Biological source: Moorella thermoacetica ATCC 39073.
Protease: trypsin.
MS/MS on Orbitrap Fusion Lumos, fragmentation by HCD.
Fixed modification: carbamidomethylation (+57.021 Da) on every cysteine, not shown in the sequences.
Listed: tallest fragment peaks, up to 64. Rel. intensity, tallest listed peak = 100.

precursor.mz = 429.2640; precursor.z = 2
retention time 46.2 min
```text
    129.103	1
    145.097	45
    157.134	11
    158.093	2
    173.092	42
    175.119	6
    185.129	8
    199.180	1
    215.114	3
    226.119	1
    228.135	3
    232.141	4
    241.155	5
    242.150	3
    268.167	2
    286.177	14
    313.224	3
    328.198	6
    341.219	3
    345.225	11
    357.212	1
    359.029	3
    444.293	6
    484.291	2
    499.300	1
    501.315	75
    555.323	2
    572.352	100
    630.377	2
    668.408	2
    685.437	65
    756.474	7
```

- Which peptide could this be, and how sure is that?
  - TALAGVLGR 0.99

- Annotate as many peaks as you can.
  a(2) 145.097, internal AL-CO 157.134, y(1)-NH3 158.093, b(2) 173.092, y(1) 175.119, internal AL 185.129, y(2)-NH3 215.114, internal AGV 228.135, y(2) 232.141, internal LAG 242.150, b(3)-H2O 268.167, b(3) 286.177, y(3)-NH3 328.198, internal LAGV 341.219, y(3) 345.225, b(4) 357.212, y(4) 444.293, y(5)-NH3 484.291, y(5) 501.315, y(6)-NH3 555.323, y(6) 572.352, y(7)-NH3 668.408, y(7) 685.437, y(8) 756.474

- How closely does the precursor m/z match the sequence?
  The computed m/z is 429.2638; the error is therefore +0.5 ppm.

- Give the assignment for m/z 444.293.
  The ion y(4) gives the peak at m/z 444.293; it corresponds to the last 4 residues (VLGR), charge 1+.

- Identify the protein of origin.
  NADP(+)-dependent formate dehydrogenase subunit beta (fdhB, P77907), residues 230 to 238; number of other genes with the same peptide: 3.

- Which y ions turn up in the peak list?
  y1, y2, y3, y4, y5, y6, y7 and y8.